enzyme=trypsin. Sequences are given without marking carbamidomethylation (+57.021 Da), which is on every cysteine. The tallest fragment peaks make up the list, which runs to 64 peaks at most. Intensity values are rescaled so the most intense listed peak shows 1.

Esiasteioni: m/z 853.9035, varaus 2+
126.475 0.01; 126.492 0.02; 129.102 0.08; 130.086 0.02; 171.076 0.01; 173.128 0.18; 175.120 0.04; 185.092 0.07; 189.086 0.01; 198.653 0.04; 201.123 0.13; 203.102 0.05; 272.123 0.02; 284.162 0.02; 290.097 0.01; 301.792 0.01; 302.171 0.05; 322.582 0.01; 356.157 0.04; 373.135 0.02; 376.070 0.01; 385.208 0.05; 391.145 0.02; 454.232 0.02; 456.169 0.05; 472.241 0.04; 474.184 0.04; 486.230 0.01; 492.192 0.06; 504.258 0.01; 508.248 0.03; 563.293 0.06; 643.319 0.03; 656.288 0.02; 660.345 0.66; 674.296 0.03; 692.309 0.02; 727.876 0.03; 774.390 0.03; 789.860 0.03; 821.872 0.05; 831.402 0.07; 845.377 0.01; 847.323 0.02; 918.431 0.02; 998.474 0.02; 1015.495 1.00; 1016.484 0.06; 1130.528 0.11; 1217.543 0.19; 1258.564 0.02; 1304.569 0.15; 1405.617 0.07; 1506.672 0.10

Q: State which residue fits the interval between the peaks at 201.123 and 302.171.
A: gap=101.048; residue=threonine (T); residue mass=101.048

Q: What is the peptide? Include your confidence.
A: TVTTSSDPSGNPPYQR
Posterior probability: 99%

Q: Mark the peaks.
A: 171.076 is internal TS-H2O, 173.128 is a(2), 175.120 is y(1), 185.092 is internal PS, 189.086 is internal TS, 201.123 is b(2), 203.102 is internal TT, 284.162 is b(3)-H2O, 290.097 is internal SSD, 302.171 is b(3), 356.157 is internal PSGN, 385.208 is b(4)-H2O, 391.145 is internal TSSD, 472.241 is b(5)-H2O, 486.230 is internal PPYQ, 508.248 is y(9)++, 563.293 is y(4), 643.319 is y(5)-NH3, 660.345 is y(5), 674.296 is b(7)-H2O, 692.309 is b(7), 774.390 is y(6), 831.402 is y(7), 845.377 is p-NH3++, 918.431 is y(8), 998.474 is y(9)-NH3, 1015.495 is y(9), 1130.528 is y(10), 1217.543 is y(11), 1304.569 is y(12), 1405.617 is y(13), 1506.672 is y(14)

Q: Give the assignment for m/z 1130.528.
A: That's y(10) at m/z 1130.528, in other words the last 10 residues (DPSGNPPYQR), charge 1+.